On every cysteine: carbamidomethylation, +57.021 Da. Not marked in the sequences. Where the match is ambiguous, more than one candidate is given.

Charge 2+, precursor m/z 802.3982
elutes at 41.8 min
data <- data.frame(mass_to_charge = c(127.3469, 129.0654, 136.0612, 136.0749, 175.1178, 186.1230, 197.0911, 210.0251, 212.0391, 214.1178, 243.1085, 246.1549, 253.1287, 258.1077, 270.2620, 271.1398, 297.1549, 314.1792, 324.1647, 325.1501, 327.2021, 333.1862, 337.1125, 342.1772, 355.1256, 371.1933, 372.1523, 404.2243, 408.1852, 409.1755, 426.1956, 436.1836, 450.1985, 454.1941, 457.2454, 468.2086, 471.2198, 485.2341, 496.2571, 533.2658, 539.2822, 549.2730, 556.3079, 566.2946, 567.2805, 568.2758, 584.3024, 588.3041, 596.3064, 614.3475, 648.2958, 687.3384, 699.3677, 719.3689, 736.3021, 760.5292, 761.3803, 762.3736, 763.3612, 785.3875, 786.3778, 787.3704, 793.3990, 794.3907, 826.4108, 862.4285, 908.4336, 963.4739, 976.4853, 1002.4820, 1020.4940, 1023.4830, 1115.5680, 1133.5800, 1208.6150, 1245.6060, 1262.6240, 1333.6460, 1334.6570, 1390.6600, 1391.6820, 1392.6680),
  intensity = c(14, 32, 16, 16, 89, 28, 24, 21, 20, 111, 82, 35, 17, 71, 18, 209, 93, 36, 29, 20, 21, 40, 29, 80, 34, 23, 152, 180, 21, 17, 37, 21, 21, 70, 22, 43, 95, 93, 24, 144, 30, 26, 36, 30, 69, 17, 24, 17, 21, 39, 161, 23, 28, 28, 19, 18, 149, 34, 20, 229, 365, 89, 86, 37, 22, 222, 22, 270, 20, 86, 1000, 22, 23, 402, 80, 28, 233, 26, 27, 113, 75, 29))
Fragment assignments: 175.1178 [y1 +R] | 246.1549 [y2 +A] | 333.1862 [y3 +S] | 533.2658 [y5 +AE] | 648.2958 [y6 +D] | 761.3803 [y7 +I] | 862.4285 [y8 +T] | 963.4739 [y9 +T] | 1020.4940 [y10 +G] | 1133.5800 [y11 +L] | 1262.6240 [y12 +E] | 1333.6460 [y13 +A] | 1390.6600 [y14 +G] | 214.1178 [b2 +VN] | 271.1398 [b3 +G] | 342.1772 [b4 +A] | 471.2198 [b5 +E] | 584.3024 [b6 +L] | 1002.4820 [y10-H2O] | 1115.5680 [y11-H2O] | 1245.6060 [y12-NH3] | 687.3384 [y14-NH3^2] | 197.0911 [b2-NH3] | 253.1287 [b3-H2O] | 324.1647 [b4-H2O] | 325.1501 [b4-NH3] | 454.1941 [b5-NH3] | 566.2946 [b6-H2O] | 567.2805 [b6-NH3] | 186.1230 [a2] | 314.1792 [a4] | 556.3079 [a6] | 793.3990 [p-H2O^2] | 129.0654 [internal GA] | 243.1085 [internal NGA] | 258.1077 [internal GAE] | 371.1933 [internal GAEL] | 372.1523 [internal NGAE] | 1334.6570 [y13+i]
Matches:
1) VNGAELGTTIDAESAR: confident
Mods: none; Formula: C65H110N20O27; Explained intensity: 68%; Bonds covered: 13 of 15

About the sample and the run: Species sampled: Synechocystis sp. PCC 6803 substr. GT-S. The sample was digested using trypsin. MS used: Q Exactive HF.